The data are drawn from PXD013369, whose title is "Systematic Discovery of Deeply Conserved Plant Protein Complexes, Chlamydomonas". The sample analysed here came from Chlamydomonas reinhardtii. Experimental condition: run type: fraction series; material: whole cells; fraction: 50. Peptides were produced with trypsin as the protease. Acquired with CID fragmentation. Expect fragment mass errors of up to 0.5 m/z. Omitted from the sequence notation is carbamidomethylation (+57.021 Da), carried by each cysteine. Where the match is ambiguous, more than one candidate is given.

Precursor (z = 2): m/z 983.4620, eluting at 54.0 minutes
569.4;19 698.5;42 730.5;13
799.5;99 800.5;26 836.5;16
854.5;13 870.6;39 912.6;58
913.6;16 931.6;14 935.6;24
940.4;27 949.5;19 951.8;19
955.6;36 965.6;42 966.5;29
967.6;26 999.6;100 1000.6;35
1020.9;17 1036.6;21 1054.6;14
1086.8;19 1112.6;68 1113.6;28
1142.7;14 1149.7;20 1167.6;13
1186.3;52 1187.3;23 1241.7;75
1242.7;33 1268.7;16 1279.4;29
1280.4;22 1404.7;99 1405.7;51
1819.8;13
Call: MESTLYELSLTEAM(ox)GFK, probability 99%
Elemental formula: C86H136N18O30S2 | Calculated monoisotopic mass: 1964.9111 Da | Intensity explained: 69% | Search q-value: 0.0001 | Protein: Uncharacterized protein (CHLRE_12g527850v5, A8J5C3) | Protein positions: 253-269 | Organism: Chlamydomonas reinhardtii | Neutral mass: 1964.909 Da
Peak identities: y5 (569.4), y6 (698.5), y7 (799.5), y8 (912.6), y9 (999.6), y10 (1112.6), y11 (1241.7), y12 (1404.7), b7 (854.5), b8 (967.6), b9 (1054.6), b10 (1167.6), b11 (1268.7), b16 (1819.8), b7-H2O (836.5), b8-H2O (949.5), b9-H2O (1036.6), b10-H2O (1149.7), y7 isotope (800.5), y8 isotope (913.6), y9 isotope (1000.6), y10 isotope (1113.6), y11 isotope (1242.7), y12 isotope (1405.7)